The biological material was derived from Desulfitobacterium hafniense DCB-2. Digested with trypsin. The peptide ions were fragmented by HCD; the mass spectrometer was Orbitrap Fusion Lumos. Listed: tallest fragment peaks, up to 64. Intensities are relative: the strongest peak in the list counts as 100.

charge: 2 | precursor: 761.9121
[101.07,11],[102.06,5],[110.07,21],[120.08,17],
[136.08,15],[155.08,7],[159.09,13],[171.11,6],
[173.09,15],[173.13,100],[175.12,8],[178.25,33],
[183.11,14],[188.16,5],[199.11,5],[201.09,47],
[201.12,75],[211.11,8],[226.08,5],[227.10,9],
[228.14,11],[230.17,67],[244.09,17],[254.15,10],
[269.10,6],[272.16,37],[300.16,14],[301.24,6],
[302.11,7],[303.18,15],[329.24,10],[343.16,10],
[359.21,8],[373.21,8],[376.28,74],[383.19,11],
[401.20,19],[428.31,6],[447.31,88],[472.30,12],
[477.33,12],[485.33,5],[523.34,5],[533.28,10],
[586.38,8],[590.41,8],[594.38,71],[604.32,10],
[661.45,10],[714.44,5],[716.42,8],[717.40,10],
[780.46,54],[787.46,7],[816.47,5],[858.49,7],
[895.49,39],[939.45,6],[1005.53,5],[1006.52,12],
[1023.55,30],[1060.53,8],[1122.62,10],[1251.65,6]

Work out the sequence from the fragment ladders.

The precursor's neutral mass is 1521.810 Da, given m/z 761.9121 and charge 2+.

Start at 19.018 (water plus a proton) and follow the y series from the C-terminus:
y1 376.28: +357.26 = K(+229.16)
y2 447.31: +71.03 = A
y3 594.38: +147.07 = F
y4 780.46: +186.08 = W
y5 895.49: +115.03 = D
y6 1023.55: +128.06 = Q
y7 1122.62: +99.07 = V
y8 1251.65: +129.03 = E
From the final y ion to the full peptide (MH+): 271.17 = residues left unassigned

The b series is read from the N-terminus and starts from a proton (1.007):
b2 201.12: +200.11 = a gap, perhaps L/I + S, or T + V
b3 272.16: +71.04 = A
b4 401.20: +129.04 = E

Reading, N- to C-terminus: [200.11]AEVQDWFAK[TMT6plex] (unresolved stretches are given as masses).

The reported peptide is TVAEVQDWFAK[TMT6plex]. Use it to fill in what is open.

Gap 200.11 -> TV (200.116)
Whole peptide: calculated 1521.803 Da, measured 1521.810.

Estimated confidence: very high
Assignments: a2 173.13, y2 447.31, b2 201.12, y1 376.28, y3 594.38, intact tag 230.17, y4 780.46, AE internal 201.09, y5 895.49, b3 272.16, y6 1023.55, b4 401.20, QD internal 244.09, Imm-F 120.08, AE-CO internal 173.09, b2-H2O 183.11, VAE internal 300.16, Imm-W 159.09, y6-NH3 1006.52, Imm-Q 101.07, VQ internal 228.14, b4-H2O 383.19, VQD internal 343.16, y7 1122.62, b3-H2O 254.15, a4 373.21, DW internal 302.11, y8 1251.65, VA internal 171.11, y6-H2O 1005.53, Imm-E 102.06